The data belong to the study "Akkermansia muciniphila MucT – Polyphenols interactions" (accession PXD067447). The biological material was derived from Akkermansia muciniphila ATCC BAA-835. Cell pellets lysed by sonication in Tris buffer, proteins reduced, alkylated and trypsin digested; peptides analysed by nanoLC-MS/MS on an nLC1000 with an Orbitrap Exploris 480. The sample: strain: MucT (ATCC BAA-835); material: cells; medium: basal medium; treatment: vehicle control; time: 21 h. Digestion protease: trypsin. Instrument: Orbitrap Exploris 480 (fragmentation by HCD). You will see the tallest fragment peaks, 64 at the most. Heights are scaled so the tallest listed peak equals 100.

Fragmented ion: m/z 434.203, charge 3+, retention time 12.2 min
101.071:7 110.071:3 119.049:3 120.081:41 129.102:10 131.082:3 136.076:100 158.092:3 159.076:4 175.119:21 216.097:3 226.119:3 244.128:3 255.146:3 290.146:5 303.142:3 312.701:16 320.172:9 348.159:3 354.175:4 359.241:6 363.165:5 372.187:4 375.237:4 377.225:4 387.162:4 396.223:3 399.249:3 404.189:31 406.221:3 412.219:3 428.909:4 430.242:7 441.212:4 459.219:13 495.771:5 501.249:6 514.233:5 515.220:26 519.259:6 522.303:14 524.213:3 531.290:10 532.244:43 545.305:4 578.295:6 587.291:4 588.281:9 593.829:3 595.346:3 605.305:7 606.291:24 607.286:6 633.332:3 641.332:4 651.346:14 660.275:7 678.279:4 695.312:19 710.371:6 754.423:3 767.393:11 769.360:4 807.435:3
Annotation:
101.071  immonium Q
120.081  immonium F
136.076  immonium Y
158.092  y1-NH3
175.119  y1
216.097  SGA internal
226.119  b2-H2O
244.128  b2
290.146  y2
348.159  y5^2
363.165  SGAF internal
387.162  y3-NH3
404.189  y3
441.212  b5-H2O
459.219  b5
514.233  y4-H2O
515.220  y4-NH3
532.244  y4
578.295  a6
588.281  b6-H2O
606.291  b6
678.279  y5-NH3
695.312  y5
Likeliest peptide: DKSGAFYQNDR
How sure: 99%
Calculated mass: 1299.5844 Da
Intensity explained: 63%
Species: Akkermansia muciniphila
Neutral mass: 1299.587 Da
Order not shown by the fragments: D1-K2, S3-A5
Probably mixed in: NRKPGVEYALR, charge 3, m/z 434.91; its peaks: y3 359.241, b3 399.249, y4 522.303, y5 651.346, y7 807.435